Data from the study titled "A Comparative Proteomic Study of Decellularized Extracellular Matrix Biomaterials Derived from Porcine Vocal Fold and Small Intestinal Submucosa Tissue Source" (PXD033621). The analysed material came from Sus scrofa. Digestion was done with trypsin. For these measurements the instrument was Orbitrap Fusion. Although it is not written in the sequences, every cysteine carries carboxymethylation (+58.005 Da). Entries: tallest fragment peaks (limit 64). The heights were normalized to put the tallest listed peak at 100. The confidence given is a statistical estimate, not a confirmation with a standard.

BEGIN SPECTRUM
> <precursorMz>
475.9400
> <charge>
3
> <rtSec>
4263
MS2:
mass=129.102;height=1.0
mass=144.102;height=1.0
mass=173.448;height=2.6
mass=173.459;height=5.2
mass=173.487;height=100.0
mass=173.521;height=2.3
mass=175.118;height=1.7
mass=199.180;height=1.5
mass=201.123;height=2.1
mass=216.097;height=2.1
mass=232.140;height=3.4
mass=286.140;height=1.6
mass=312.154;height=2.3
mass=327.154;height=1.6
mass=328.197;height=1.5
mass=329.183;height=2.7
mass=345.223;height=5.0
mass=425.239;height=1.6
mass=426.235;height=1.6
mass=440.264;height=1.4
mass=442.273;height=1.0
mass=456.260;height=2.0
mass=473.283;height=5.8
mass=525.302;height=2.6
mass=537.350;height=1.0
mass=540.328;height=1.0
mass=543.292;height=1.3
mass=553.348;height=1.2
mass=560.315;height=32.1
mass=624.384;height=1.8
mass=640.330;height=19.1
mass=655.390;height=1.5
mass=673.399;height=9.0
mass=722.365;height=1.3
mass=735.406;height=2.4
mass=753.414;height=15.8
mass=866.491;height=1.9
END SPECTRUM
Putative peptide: KEAPVDLLSQIGR
ID confidence: 99%
Modifications: none
Calculated mass: 1424.7987 Da
Bonds covered: 10 of 12
Observed mass: 1424.798 Da
Labelled peaks: {"y1": 175.118, "y2": 232.140, "y3": 345.223, "y4": 473.283, "y5": 560.315, "y6": 673.399, "b3": 329.183, "b4": 426.235, "b5": 525.302, "b6": 640.330, "b7": 753.414, "b8": 866.491, "y3-NH3": 328.197, "y4-NH3": 456.260, "y5-NH3": 543.292, "y6-H2O": 655.390, "b3-NH3": 312.154, "b7-H2O": 735.406, "b8-NH3²⁺": 425.239, "int. LS": 201.123, "int. SQ": 216.097}